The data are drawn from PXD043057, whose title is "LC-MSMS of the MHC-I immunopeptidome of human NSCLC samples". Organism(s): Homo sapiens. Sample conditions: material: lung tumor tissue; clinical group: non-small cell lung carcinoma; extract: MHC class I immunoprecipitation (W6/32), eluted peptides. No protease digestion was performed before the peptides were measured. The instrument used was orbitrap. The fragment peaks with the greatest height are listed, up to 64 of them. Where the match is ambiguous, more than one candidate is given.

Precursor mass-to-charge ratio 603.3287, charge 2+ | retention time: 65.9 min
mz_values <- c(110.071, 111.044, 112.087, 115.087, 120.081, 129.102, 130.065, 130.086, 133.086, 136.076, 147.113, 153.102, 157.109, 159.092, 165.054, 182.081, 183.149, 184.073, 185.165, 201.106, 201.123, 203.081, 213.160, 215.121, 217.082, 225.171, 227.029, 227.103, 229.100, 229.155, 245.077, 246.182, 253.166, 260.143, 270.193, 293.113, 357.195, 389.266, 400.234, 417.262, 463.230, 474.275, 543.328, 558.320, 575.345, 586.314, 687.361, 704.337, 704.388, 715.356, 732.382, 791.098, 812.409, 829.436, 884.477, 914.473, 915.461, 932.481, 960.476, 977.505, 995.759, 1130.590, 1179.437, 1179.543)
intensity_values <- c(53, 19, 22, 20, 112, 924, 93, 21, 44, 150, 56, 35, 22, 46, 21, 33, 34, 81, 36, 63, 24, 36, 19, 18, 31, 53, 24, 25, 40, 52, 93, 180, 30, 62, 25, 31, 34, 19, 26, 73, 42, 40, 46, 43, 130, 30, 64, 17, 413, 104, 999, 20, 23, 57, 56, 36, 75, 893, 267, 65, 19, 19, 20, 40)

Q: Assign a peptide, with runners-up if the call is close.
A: RLFWEPMKV - almost certain, 99%

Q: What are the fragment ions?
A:
mz,ion
246.182,y2
474.275,y4
270.193,b2
417.262,b3
732.382,b5
829.436,b6
960.476,b7
229.155,y2-NH3
253.166,b2-NH3
400.234,b3-NH3
586.314,b4-NH3
715.356,b5-NH3
812.409,b6-NH3
389.266,a3
704.388,a5
932.481,a7
357.195,int PMK
112.087,imm R-NH3
120.081,imm F
159.092,imm W

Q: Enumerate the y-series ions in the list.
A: y2 and y4.

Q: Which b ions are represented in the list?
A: b2, b3, b5, b6 and b7.